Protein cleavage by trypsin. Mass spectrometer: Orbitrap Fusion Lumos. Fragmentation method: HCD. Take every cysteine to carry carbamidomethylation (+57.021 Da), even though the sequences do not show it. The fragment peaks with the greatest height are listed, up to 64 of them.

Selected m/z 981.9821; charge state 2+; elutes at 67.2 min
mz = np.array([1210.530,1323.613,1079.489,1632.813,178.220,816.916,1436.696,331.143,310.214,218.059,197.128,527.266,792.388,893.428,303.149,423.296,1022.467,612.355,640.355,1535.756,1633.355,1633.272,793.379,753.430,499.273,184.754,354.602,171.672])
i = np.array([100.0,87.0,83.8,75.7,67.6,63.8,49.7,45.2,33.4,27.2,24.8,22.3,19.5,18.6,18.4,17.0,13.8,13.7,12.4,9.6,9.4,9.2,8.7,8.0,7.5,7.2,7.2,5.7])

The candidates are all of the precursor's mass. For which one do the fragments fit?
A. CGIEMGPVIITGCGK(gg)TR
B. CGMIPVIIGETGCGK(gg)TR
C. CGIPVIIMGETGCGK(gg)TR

C fits best.

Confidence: 0.99
Fragment assignments: 1210.530 [y10], 1323.613 [y11], 1079.489 [y9], 1632.813 [y14], 816.916 [y14++], 1436.696 [y12], 331.143 [b3], 310.214 [int. IPV], 218.059 [b2], 197.128 [int. PV], 527.266 [b5], 792.388 [y6], 893.428 [y7], 303.149 [a3], 423.296 [int. IPVI], 1022.467 [y8], 612.355 [a6], 640.355 [b6], 1535.756 [y13], 753.430 [b7], 499.273 [a5]